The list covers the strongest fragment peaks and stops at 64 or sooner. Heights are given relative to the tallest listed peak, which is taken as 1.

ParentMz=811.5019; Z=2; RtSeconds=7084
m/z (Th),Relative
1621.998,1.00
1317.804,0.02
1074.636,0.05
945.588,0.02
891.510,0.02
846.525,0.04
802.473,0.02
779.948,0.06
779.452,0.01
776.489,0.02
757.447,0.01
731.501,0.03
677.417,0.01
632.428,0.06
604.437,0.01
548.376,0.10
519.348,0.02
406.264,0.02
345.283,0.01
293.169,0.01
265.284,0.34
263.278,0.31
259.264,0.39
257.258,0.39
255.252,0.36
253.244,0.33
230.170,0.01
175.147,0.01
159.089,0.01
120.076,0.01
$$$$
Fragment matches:
- y(2), 548.376
- y(3), 677.417
- y(4), 776.489
- y(5), 891.510
- b(1), 406.264
- b(2), 519.348
- b(3), 632.428
- b(4), 731.501
- b(5), 846.525
- b(6), 945.588
- b(7), 1074.636
- a(3), 604.437
- precursor, 1621.998
Sequences that fit:
1. (tmtpro)-TLLVDVEPK(tmtpro)	90%
Formula: C62[13C]14H130N12[15N]4O21 | Monoisotopic mass: 1620.9948 Da | Mass error: -3.4 ppm | Explained intensity: 38% | Bond coverage: 7 of 8 | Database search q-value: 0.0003 | Protein match: Small nuclear ribonucleoprotein Sm D1 (Snrpd1, A0A8C2MQG7) | Cleavage: one end was not made by the enzyme | Order not shown by the fragments: P8-K9

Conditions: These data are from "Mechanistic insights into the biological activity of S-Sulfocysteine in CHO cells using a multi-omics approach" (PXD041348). The sample material stems from Cricetulus griseus. Experimental condition: run type: fraction series; strain: CHO-K1 GS; material: cells; extract: tryptic peptides, high pH reversed-phase fraction; fraction: fraction 3. Peptides were produced with trypsin as the protease. Instrument of acquisition: timsTOF Pro.